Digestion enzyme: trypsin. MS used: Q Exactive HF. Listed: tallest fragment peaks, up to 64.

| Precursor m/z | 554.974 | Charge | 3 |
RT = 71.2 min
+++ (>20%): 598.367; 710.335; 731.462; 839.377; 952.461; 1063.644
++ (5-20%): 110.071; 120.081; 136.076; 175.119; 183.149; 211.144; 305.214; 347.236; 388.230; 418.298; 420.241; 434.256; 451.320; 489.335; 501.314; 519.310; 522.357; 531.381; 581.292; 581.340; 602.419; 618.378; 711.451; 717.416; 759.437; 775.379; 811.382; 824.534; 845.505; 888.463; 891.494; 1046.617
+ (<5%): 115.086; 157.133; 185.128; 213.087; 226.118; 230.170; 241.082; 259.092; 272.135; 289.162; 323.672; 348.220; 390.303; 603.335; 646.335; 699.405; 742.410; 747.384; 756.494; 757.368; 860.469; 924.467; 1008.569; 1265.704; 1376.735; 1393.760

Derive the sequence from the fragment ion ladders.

The precursor m/z of 554.974 at charge 3+ translates to a neutral mass of 1661.900 Da.

y ions read from the C-terminal end; the starting point is water plus a proton (19.018):
y1 175.119: +156.101 = R
y2 289.162: +114.043 = N
y3 388.230: +99.068 = V
y4 501.314: +113.084 = L/I
y5 598.367: +97.053 = P
y6 711.451: +113.084 = L/I
y7 824.534: +113.083 = L/I
What remains between the final y ion and the whole peptide (MH+)? 838.37 = a gap, not read here

With a proton (1.007) as the starting point, the b ladder from the N-terminus reads:
b1 434.256: +433.249 = E with the terminal +304.21
b2 581.292: +147.036 = M(+15.99)
b3 710.335: +129.043 = E
b4 839.377: +129.042 = E
b5 952.461: +113.084 = L/I

Record: peptide [TMTpro]-EM[Oxidation]EELIPLVNR, matched; mass 1661.898 Da, calculated. Note that the steps do not separate L from I.

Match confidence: 0.99
Interpreted peaks: 598.367 -> y5, 839.377 -> b4, 710.335 -> b3, 952.461 -> b5, 775.379 -> b4-CH4SO, 581.292 -> b2, 305.214 -> tag ion, 434.256 -> b1, 711.451 -> y6, 501.314 -> y4, 388.230 -> y3, 211.144 -> internal IP, 175.119 -> y1, 183.149 -> internal IP-CO, 888.463 -> b5-CH4SO, 824.534 -> y7, 581.340 -> y5-NH3, 811.382 -> a4, 924.467 -> a5, 259.092 -> internal EE, 241.082 -> internal EE-H2O, 272.135 -> y2-NH3, 646.335 -> b3-CH4SO, 289.162 -> y2